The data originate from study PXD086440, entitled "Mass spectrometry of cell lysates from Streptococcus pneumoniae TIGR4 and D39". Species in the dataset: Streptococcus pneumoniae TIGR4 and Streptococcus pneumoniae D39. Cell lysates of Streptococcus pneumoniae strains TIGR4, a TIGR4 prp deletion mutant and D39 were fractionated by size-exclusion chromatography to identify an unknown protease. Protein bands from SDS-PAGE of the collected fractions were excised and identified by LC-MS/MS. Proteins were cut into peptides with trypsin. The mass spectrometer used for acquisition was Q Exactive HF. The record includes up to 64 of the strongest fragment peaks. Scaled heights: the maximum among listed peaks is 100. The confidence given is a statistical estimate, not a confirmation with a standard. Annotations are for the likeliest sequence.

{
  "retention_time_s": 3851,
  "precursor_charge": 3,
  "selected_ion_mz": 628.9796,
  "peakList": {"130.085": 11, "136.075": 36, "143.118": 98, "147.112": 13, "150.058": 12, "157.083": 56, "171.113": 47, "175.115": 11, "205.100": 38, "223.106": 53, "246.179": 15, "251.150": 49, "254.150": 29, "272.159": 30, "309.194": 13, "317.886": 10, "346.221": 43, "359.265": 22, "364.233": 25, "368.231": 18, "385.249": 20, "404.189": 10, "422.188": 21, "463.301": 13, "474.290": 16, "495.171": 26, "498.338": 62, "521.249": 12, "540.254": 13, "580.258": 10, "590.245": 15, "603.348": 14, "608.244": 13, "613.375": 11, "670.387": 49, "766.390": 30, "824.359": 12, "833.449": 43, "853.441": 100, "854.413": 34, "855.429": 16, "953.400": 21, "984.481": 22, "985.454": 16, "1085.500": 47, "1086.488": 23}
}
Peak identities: y1 +R at 175.12, y3 +PL at 385.25, y4 +L at 498.34, y5 +D at 613.38, y6 +G at 670.39, y7 +Y at 833.45, b3 +FHH at 422.19, b4 +V at 521.25, b7 +STD at 824.36, b8 +E at 953.40, y3-17 at 368.23, b3-18 at 404.19, Imm-Y at 136.08
Proposed peptide: FHHVSTDEVYGDLPLR [99%]
Chemical formula: C85H125N23O26
Calculated mass: 1883.9166 Da
Precursor mass error: +0.2 ppm
Matched intensity: 25%
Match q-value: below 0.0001
Organism: Streptococcus pneumoniae
Measured neutral mass: 1883.917 Da
Looks chimeric with: AVTMSYEDLVK [z=2] - y1 at 147.11, b2 at 171.11, y2 at 246.18, b3 at 272.16, y3 at 359.27, y4 at 474.29, y6 at 766.39